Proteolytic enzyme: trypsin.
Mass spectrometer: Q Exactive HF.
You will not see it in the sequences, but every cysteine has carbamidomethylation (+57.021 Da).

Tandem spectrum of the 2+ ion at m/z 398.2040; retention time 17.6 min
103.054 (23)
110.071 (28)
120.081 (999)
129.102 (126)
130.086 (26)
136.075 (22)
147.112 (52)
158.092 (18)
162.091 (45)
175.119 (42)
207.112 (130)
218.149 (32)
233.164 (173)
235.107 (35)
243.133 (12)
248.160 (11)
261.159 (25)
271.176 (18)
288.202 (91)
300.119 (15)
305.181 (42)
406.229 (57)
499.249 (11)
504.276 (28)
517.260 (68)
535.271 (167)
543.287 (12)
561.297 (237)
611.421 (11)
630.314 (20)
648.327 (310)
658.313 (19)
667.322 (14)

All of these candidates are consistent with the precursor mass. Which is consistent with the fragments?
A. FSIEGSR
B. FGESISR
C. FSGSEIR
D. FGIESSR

(C)
The counts of b and y ions that match are 4 for A, 2 for B, 6 for C and 2 for D.

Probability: 0.99
Annotated peaks: 120.081 -> Imm-F; 158.092 -> y1-NH3; 175.119 -> y1; 207.112 -> a2; 235.107 -> b2; 243.133 -> int. EI; 271.176 -> y2-NH3; 288.202 -> y2; 504.276 -> y4; 543.287 -> y5-H2O; 561.297 -> y5; 630.314 -> y6-H2O; 648.327 -> y6